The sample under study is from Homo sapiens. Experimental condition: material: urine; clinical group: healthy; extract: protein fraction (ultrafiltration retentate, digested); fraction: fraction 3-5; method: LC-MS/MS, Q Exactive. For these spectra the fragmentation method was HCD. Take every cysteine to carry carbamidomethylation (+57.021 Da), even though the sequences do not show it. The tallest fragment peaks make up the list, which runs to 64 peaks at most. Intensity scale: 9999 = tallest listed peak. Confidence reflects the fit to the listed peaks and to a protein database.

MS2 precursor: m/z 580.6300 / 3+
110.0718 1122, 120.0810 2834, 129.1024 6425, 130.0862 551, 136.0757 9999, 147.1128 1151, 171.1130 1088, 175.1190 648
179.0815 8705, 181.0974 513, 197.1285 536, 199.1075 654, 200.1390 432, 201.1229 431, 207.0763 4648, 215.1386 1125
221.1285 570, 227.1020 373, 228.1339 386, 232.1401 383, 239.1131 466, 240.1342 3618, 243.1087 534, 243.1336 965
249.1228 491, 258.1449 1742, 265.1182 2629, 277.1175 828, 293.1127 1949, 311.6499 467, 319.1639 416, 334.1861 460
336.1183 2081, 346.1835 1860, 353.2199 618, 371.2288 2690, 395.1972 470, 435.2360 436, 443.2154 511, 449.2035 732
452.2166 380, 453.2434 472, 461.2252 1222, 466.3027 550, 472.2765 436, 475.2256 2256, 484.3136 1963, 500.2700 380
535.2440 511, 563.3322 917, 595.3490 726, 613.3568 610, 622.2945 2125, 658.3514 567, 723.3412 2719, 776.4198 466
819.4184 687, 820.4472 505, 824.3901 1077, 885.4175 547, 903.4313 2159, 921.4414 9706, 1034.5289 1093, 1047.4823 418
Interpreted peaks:
imm(Y) 136.08
y8 921.44
a1 179.08
b1 207.08
internal EK-H2O 240.13
imm(F) 120.08
y6 723.34
internal IEK 371.23
y4 475.23
y8-H2O 903.43
y5 622.29
b2 336.12
internal IEKI 484.31
y3 346.18
internal EK 258.14
y8(2+) 461.23
internal EI-CO 215.14
y9 1034.53
internal PT-CO 171.11
y7 824.39
internal EI 243.13
internal FE 277.12
b3 449.20
b6 819.42
internal PT 199.11
y1 175.12
internal IEK-H2O 353.22
internal TF-CO 221.13
internal PT-H2O 181.10
internal TF 249.12
y5(2+) 311.65
y2 232.14
y8-H2O(2+) 452.22
internal EIEK 500.27
Assignment: (carb)-YEIEKIPTTFENGR
Confidence: probable, 90%
Other possibilities: nothing close
PTMs: carbamylation on the N-terminus | Theoretical neutral mass: 1738.8526 Da | Cleavages seen: 12 of 13 | Protein match: Apolipoprotein D (APOD, P05090) | Location: 47-60 | Taxon: Homo sapiens | Neutral mass: 1738.868 Da | Order not shown by the fragments: E4-K5